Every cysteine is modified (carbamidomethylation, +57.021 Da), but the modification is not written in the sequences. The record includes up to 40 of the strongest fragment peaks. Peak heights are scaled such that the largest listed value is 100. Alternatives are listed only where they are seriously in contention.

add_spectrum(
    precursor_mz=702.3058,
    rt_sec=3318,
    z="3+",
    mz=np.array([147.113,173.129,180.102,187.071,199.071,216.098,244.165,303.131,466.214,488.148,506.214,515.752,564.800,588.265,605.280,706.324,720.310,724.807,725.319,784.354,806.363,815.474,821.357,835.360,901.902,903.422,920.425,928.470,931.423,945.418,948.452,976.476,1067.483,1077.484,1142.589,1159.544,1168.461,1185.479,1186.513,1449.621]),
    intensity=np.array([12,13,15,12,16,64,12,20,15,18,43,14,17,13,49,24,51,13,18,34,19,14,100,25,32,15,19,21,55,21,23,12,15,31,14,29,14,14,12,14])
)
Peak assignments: [(199.071, "b2-NH3"), (216.098, "b2"), (303.131, "b3"), (506.214, "y4"), (588.265, "y5-NH3"), (605.280, "y5"), (720.310, "y6"), (724.807, "y12++"), (821.357, "y7"), (901.902, "y15++"), (920.425, "y8"), (945.418, "y16++"), (1067.483, "y9"), (1168.461, "b10-NH3"), (1185.479, "b10")]
Possible peptides:
* TNSPAWHDEFVTDVCNGR (confidence 0.99)
PTMs: only the fixed ones
Chemical formula: C89H129N27O31S
Theoretical neutral mass: 2103.9069 Da
Cleavages seen: 9 of 17
Organism: Mus musculus
Precursor neutral mass: 2103.896 Da
Residues whose order the peaks leave open: T1-N2, P4-W6, H7-E9, C15-R18

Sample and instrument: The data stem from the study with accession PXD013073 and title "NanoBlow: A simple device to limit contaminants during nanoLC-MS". The sample was sourced from Mus musculus. The sample was digested using trypsin. Fragment spectra were generated by HCD and measured on Q Exactive.